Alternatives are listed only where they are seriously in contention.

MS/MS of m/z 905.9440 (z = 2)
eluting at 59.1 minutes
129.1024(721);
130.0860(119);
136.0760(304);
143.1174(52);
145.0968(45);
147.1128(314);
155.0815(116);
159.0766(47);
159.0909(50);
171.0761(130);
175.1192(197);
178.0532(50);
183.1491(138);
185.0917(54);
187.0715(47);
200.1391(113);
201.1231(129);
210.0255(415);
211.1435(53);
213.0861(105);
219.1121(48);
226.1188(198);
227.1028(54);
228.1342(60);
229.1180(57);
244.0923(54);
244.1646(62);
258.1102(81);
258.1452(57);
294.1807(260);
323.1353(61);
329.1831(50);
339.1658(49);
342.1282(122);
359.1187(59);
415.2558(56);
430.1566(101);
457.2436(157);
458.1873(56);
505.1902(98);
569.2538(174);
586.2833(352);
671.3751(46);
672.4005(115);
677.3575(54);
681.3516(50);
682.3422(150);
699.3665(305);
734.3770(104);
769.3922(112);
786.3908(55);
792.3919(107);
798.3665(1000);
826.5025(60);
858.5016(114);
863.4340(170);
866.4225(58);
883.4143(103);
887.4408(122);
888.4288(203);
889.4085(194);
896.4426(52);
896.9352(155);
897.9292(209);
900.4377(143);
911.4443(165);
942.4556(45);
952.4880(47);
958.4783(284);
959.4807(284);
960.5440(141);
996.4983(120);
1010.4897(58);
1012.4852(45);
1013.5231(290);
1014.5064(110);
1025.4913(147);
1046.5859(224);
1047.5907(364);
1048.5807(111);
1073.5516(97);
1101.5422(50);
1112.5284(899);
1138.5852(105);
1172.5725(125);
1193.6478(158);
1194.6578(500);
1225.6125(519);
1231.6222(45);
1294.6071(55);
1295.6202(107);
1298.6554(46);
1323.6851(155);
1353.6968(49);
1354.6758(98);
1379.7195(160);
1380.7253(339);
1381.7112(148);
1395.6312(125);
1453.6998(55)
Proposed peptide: LDN[+0.9840]NKISNIPDEYFK
Reliability: probable
Also possible: LDNN[+0.9840]KISNIPDEYFK (unlikely)
Same sequence; the site is what is uncertain.
Elemental formula: C81H123N19O28; Monoisotopic mass: 1809.8785 Da; Error: -2.8 ppm; Matched intensity: 50%; Cleavages seen: 12 of 14; Observed mass: 1809.873 Da
Marked peaks, taking the likeliest candidate: 147.1128 = y1 +K | 294.1807 = y2 +F | 457.2436 = y3 +Y | 798.3665 = y6 +PDE | 911.4443 = y7 +I | 1025.4913 = y8 +N | 1112.5284 = y9 +S | 1353.6968 = y11 +KI | 677.3575 = y11^2 | 734.3770 = y12^2 +N | 229.1180 = b2 +LD | 458.1873 = b4 +N[+0.9840]N | 586.2833 = b5 +K | 699.3665 = b6 +I | 786.3908 = b7 +S | 900.4377 = b8 +N | 1013.5231 = b9 +I | 1225.6125 = b11 +PD | 129.1024 = y1-H2O | 130.0860 = y1-NH3 | 569.2538 = b5-NH3 | 681.3516 = b6-H2O | 682.3422 = b6-NH3 | 883.4143 = b8-NH3 | 996.4983 = b9-NH3 | 201.1231 = a2 | 671.3751 = a6 | 896.9352 = precursor-H2O^2 | 183.1491 = int IP-CO | 185.0917 = int PD-CO | 200.1391 = int NI-CO | 211.1435 = int IP | 213.0861 = int PD | 228.1342 = int NI | 342.1282 = int PDE | 505.1902 = int PDEY | 136.0760 = immonium Y

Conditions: Sample origin: Homo sapiens. Conditions of this sample: material: lung tissue; clinical group: lung adenocarcinoma tumor; method: nanoLC-MS/MS, Q Exactive Plus, data-dependent, label-free. Fragmentation was carried out by HCD.